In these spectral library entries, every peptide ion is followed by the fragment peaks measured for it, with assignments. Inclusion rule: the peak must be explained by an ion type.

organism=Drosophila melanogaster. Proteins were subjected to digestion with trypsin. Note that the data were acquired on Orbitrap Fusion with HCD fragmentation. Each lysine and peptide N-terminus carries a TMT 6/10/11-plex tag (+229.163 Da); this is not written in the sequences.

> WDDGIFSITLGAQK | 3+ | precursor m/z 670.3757
120.081	43	immonium F
171.113	3	internal-GI
187.144	11	internal-IT-CO
197.128	6	internal-IT-H2O
207.113	4	internal-FS-CO
215.139	9	internal-IT
217.097	10	internal-FS-H2O
230.170	34	intact tag
235.107	6	internal-FS
272.160	3	internal-TLG
284.160	16	internal-SIT-H2O
302.170	5	internal-SIT
376.275	61	y1
416.249	4	b1
487.307	10	y2-NH3
504.333	36	y2
531.275	8	b2
575.371	30	y3
615.365	4	y4-NH3
632.392	100	y4
646.302	22	b3
703.324	55	b4
745.476	22	y5
788.413	29	a5
816.408	92	b5
846.524	19	y6
935.481	5	a6
963.476	28	b6
964.479	28	b6+i
1022.511	4	a7
1032.497	30	b7-H2O
1050.508	22	b7
1051.511	24	b7+i
1145.581	3	b8-H2O
1146.583	3	b8-H2O+i
1246.630	8	b9-H2O
1247.632	11	b9-H2O+i
Posterior probability: 99%

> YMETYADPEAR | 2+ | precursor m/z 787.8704
136.075	3	immonium Y
158.092	3	y1-NH3
175.119	14	y1
199.107	3	internal-PE-CO
227.102	7	internal-PE
229.129	4	y2-NH3
230.170	22	intact tag
246.155	36	y2
298.139	4	internal-PEA
365.237	8	a1
393.232	16	b1
454.240	3	y4-H2O
455.224	11	y4-NH3
472.250	100	y4
496.278	3	a2
524.273	9	b2
570.250	1	y5-NH3
625.320	5	a3
653.315	15	b3
726.368	3	a4
736.352	3	b4-H2O
754.362	13	b4
821.377	1	y7
889.431	4	a5
899.415	2	b5-H2O
917.426	8	b5
922.425	3	y8
988.462	6	b6
1051.466	2	y9
1085.479	1	b7-H2O
1103.489	34	b7
1182.506	3	y10
1329.584	1	b9
Posterior probability: 99%